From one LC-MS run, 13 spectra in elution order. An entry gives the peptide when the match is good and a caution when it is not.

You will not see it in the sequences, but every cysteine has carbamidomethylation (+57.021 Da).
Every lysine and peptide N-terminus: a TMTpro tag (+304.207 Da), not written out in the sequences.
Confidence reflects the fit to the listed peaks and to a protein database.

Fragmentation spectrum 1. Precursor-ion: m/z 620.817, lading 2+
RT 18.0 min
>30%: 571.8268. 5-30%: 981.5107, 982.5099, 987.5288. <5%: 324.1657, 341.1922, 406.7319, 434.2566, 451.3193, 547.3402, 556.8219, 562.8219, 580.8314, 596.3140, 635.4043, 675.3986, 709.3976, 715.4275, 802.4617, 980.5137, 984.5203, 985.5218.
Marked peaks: b1 (434.26) | b2 (547.34) | b4 (715.43) | b5 (802.46) | y3-H3PO4 (341.19) | y6-H3PO4 (596.31) | y7-H3PO4 (709.40) | p-H3PO4^2+ (571.83)
Candidates:
#1 EIPASPS(ph)R [probable]

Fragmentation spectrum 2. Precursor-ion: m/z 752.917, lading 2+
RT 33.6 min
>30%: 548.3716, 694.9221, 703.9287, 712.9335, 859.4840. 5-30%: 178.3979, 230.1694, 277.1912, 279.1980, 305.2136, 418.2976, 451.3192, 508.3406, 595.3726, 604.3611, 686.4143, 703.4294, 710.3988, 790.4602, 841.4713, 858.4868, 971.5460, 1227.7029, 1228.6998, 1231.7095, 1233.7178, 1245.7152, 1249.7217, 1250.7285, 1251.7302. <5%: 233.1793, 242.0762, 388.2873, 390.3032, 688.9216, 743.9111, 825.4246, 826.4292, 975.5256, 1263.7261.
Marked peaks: y1 (451.32) | y2 (548.37) | b1 (418.30) | b3 (604.36) | b4 (703.43) | b5 (790.46) | b6-H3PO4 (859.48) | a1 (390.30) | p-H3PO4^2+ (703.93) | p-H2O^2+ (743.91) | tag ion (305.21)
Candidates:
#1 IGEVSS(ph)PK [secure]

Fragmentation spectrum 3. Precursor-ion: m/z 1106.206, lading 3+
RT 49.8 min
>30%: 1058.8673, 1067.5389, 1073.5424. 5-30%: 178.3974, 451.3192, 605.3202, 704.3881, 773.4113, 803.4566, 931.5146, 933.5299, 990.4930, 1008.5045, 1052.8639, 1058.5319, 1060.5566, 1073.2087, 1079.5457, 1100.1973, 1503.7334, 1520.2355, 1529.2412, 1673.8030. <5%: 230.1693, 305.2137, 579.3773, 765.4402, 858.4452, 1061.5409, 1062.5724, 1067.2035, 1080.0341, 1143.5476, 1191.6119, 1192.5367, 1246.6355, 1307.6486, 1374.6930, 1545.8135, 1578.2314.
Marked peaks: y1 (451.32) | y2 (579.38) | y4 (765.44) | y6 (933.53) | y7 (1062.57) | y8 (1191.61) | y11 (1545.81) | y11^2+ (773.41) | b3 (605.32) | b4 (704.39) | b5 (803.46) | b6 (931.51) | b7 (1060.56) | b8 (1246.64) | b9 (1374.69) | b10 (1503.73) | b17^2+ (1192.54) | y13-H3PO4^2+ (858.45) | y16-H3PO4^2+ (1080.03) | y20-H3PO4^2+ (1307.65) | b12-H3PO4 (1673.80) | b17-H3PO4^2+ (1143.55) | p-H3PO4^3+ (1073.54) | p-H2O^3+ (1100.20) | tag ion (305.21)
Candidates:
#1 GQDVVQEWQETS(ph)PTREEPAGEQK [probable]

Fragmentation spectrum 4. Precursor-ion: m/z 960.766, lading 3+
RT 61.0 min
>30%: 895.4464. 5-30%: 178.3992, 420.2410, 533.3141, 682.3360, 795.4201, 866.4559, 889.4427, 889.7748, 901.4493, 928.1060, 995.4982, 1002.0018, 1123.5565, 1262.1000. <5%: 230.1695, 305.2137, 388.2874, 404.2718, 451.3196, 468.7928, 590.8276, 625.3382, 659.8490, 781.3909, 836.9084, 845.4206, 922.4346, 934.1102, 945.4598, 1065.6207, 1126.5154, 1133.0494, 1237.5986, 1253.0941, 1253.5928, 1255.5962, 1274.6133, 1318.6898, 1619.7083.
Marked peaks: y1 (451.32) | y4^2+ (404.27) | y5^2+ (468.79) | y6 (1065.62) | y6^2+ (533.31) | y7^2+ (590.83) | b1 (420.24) | b3 (682.34) | b4 (795.42) | b5 (866.46) | b6 (995.50) | b7 (1123.56) | b8 (1237.60) | y8-H3PO4^2+ (625.34) | p-H3PO4^3+ (928.11) | tag ion (305.21)
Candidates:
#1 DFDIAEQNES(ph)S(ph)DEESLRK [secure]

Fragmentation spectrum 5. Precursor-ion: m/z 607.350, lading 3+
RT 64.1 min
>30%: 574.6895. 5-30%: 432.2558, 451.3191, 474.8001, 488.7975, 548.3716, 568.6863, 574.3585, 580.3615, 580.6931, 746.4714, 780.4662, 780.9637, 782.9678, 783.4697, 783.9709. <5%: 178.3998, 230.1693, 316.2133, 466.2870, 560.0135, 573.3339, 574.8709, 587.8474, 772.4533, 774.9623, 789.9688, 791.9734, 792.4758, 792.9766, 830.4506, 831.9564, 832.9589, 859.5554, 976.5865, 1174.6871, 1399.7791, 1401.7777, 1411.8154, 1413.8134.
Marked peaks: y1 (451.32) | y2 (548.37) | y4 (746.47) | y5 (859.56) | b3^2+ (316.21) | b5-H3PO4^2+ (432.26) | b6-H3PO4 (976.59) | b6-H3PO4^2+ (488.80) | b8-H3PO4 (1174.69) | b8-H3PO4^2+ (587.85) | p-H3PO4^3+ (574.69)
Candidates:
#1 GLRYS(ph)LPTPK [secure]

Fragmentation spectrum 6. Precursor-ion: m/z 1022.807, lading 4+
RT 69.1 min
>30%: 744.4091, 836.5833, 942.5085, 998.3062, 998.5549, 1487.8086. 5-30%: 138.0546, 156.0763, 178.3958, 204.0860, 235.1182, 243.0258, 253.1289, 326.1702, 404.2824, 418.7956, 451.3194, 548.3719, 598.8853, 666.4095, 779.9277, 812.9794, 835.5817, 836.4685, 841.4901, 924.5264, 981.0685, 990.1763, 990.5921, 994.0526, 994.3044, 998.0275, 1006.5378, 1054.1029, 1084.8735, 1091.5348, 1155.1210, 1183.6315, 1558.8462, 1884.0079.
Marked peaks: y1 (451.32) | y2 (548.37) | y6 (990.59) | y11 (1487.81) | y11^2+ (744.41) | y12 (1558.85) | y12^2+ (779.93) | y13^2+ (836.47) | y15 (1884.01) | y15^2+ (942.51) | y16^2+ (1006.54) | y19^2+ (1155.12) | y20^2+ (1183.63) | y28^3+ (1084.87) | b1 (404.28) | b2 (836.58) | b2^2+ (418.80) | y16-NH3^2+ (998.03) | b6-H3PO4^2+ (598.89) | b10-H3PO4^2+ (812.98) | b11-H3PO4^2+ (841.49) | b15-H3PO4^2+ (1054.10) | p-H3PO4^4+ (998.31) | PDL internal (326.17) | p-H3PO4^4+ isotope (998.55)
Candidates:
#1 VKPPPS(ph)PTTEGPSLQPDLAPEEAAGTQRPK [probable]

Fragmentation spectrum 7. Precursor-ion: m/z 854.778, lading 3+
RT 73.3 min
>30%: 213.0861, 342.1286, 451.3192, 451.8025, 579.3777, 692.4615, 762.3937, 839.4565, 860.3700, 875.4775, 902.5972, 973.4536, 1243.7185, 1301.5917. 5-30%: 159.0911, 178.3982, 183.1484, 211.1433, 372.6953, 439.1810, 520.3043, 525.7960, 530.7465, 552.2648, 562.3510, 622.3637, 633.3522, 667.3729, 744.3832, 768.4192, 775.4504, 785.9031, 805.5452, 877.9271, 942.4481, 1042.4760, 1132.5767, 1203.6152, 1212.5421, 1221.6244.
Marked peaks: y1 (451.32) | y2 (579.38) | y3 (692.46) | y4 (805.55) | y5 (902.60) | y5^2+ (451.80) | y8 (1243.72) | y8^2+ (622.36) | b5 (860.37) | b6 (973.45) | y2-NH3 (562.35) | b4-H3PO4 (633.35) | b5-H3PO4 (762.39) | b6-H3PO4 (875.48) | b7-H2O (1042.48) | b10-H3PO4 (1221.62) | b10-H2O (1301.59) | PL-CO internal (183.15) | PL internal (211.14) | PD internal (213.09) | PDE internal (342.13) | PDEP internal (439.18) | PDEPL internal (552.26)
Candidates:
#1 TSS(ph)AELSTSAPDEPLLQK [uncertain]
#2 TS(ph)SAELSTSAPDEPLLQK [uncertain]
#3 T(ph)SSAELSTSAPDEPLLQK [outside chance]
The site of the modification is ambiguous.

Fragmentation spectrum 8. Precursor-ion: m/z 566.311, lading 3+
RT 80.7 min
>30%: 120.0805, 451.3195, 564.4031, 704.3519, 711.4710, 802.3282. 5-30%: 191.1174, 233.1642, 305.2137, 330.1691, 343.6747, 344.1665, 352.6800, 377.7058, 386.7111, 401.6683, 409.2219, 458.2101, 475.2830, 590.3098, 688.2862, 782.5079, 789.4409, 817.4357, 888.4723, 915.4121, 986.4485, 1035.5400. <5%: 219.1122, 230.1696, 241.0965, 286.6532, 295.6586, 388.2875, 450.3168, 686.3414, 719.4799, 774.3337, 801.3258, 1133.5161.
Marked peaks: y1 (451.32) | y2 (564.40) | y3 (711.47) | y4 (782.51) | b3 (688.29) | b4 (802.33) | b5 (915.41) | b6 (986.45) | b7 (1133.52) | b2-H3PO4 (475.28) | b3-H3PO4 (590.31) | b4-H3PO4 (704.35) | b5-H3PO4 (817.44) | b6-H3PO4 (888.47) | b7-H3PO4 (1035.54) | a4 (774.33) | AF-CO internal (191.12) | AF internal (219.11) | immonium F (120.08) | tag ion (305.21)
Candidates:
#1 S(ph)TDNLAFLK [favoured]
#2 ST(ph)DNLAFLK [outside chance]
The site of the modification is ambiguous.

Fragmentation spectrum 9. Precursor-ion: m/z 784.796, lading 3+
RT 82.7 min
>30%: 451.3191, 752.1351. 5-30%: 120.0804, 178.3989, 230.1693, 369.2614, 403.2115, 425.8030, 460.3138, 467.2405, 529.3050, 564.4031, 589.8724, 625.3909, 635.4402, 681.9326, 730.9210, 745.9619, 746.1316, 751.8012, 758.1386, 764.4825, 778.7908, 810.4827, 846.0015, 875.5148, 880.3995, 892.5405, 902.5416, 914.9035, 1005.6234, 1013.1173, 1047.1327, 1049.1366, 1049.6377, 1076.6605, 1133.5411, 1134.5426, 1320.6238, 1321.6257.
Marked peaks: y1 (451.32) | y2 (564.40) | y3 (635.44) | y4 (764.48) | y5 (892.54) | y6 (1005.62) | y7 (1076.66) | b1^2+ (369.26) | b2^2+ (425.80) | b8^2+ (730.92) | y5-NH3 (875.51) | b3-H3PO4^2+ (460.31) | b4-NH3^2+ (529.31) | b6-H3PO4^2+ (589.87) | b7-H3PO4^2+ (625.39) | b8-H3PO4^2+ (681.93) | b9-H3PO4^2+ (745.96) | b10-H3PO4^2+ (810.48) | b11-H3PO4^2+ (846.00) | b12-H3PO4^2+ (902.54) | p-H3PO4^3+ (752.14) | p-H2O^3+ (778.79)
Candidates:
#1 KIS(ph)GTTALQEALK [probable]

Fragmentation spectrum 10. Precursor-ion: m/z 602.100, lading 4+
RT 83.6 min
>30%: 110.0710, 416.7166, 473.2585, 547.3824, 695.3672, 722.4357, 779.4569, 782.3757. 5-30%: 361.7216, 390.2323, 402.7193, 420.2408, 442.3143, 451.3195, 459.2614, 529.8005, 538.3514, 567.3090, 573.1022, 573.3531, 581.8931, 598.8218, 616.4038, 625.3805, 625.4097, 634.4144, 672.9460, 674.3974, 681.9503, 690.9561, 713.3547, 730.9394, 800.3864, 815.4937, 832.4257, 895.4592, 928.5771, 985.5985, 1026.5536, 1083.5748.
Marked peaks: y1 (451.32) | y2^2+ (442.31) | y4^2+ (547.38) | y6^2+ (674.40) | y7^2+ (730.94) | b1 (420.24) | b2 (567.31) | b3 (695.37) | b4 (832.43) | b4^2+ (416.72) | b5^2+ (473.26) | b6^2+ (529.80) | y5-H3PO4^2+ (581.89) | y6-H3PO4^2+ (625.41) | y7-H3PO4^2+ (681.95) | immonium H (110.07)
Candidates:
#1 DFQHLISS(ph)PLKK [secure]

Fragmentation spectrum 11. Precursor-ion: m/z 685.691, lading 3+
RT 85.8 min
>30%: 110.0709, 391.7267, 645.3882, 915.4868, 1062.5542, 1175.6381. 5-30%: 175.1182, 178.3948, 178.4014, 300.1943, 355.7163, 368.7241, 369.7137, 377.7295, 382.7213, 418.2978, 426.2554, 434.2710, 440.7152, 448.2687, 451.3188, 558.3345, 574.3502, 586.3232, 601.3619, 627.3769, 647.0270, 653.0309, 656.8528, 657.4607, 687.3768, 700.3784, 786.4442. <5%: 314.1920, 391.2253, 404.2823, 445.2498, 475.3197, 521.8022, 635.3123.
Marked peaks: y1 (175.12) | y4 (445.25) | y5 (558.33) | y6 (687.38) | y7 (786.44) | y8 (915.49) | y9 (1062.55) | y10 (1175.64) | y11^2+ (656.85) | b1 (404.28) | b5^2+ (440.72) | b8^2+ (635.31) | b3-H3PO4 (574.35) | b4-H3PO4 (645.39) | b5-H3PO4^2+ (391.73) | b6-H3PO4^2+ (448.27) | b7-H3PO4^2+ (521.80) | b8-H3PO4^2+ (586.32) | b10-H3PO4^2+ (700.38) | p-H3PO4^3+ (653.03) | immonium H (110.07)
Candidates:
#1 VTS(ph)AHLFEVELQAAR [uncertain]
#2 VT(ph)SAHLFEVELQAAR [outside chance]
The site of the modification is ambiguous.

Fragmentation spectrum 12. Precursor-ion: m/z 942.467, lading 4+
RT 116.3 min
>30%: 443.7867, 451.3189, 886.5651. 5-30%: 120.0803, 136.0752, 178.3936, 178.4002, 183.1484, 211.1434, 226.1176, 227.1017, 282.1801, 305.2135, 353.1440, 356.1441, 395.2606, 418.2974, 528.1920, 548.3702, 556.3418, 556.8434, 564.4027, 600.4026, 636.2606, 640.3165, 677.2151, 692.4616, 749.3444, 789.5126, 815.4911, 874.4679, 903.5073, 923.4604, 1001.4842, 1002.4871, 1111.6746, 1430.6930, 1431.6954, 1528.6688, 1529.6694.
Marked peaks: y1 (451.32) | y2 (564.40) | y3 (692.46) | y4 (789.51) | y4^2+ (395.26) | y5 (886.57) | y5^2+ (443.79) | y7 (1111.67) | y7^2+ (556.34) | b1 (418.30) | b6 (1001.48) | b11 (1528.67) | b3-H3PO4 (600.40) | b6-H3PO4 (903.51) | b11-H3PO4 (1430.69) | PL-CO internal (183.15) | PL internal (211.14) | PQ internal (226.12) | PE internal (227.10) | PLA internal (282.18) | PEE internal (356.14) | PEEGD internal (528.19) | PES(ph)PGE internal (677.22) | tag ion (305.21) | y7^2+ isotope (556.84) | b6 isotope (1002.49)
Candidates:
#1 LS(ph)LTSDPEEGDPLALGPES(ph)PGEPQPPQLK [favoured]
#2 LSLTS(ph)DPEEGDPLALGPES(ph)PGEPQPPQLK [outside chance]
#3 LSLT(ph)SDPEEGDPLALGPES(ph)PGEPQPPQLK [outside chance]
The site of the modification is ambiguous.

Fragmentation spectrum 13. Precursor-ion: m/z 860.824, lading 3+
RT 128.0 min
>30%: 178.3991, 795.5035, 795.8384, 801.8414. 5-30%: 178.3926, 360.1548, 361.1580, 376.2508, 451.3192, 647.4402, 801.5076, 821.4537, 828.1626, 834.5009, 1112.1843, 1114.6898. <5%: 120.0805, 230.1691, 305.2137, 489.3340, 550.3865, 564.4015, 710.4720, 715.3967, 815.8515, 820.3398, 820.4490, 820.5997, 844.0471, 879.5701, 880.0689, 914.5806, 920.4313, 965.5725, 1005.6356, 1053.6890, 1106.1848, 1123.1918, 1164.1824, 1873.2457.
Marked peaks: y1 (451.32) | y2 (550.39) | y3 (647.44) | y7 (1053.69) | y10^2+ (710.47) | y13^2+ (844.05) | y14^2+ (879.57) | b1 (376.25) | b2 (489.33) | b11-H3PO4^2+ (715.40) | p-H3PO4^3+ (828.16) | tag ion (305.21) | y14^2+ isotope (880.07)
Candidates:
#1 ALS(ph)S(ph)AGPIPIRPPIVPVK [secure]

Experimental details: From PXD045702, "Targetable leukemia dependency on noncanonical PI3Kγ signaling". Sample species: Homo sapiens. Experimental condition: extract: phosphopeptide enrichment (Fe-NTA). The protease used was trypsin. Precursors were fragmented using HCD; instrument: Orbitrap Fusion Lumos.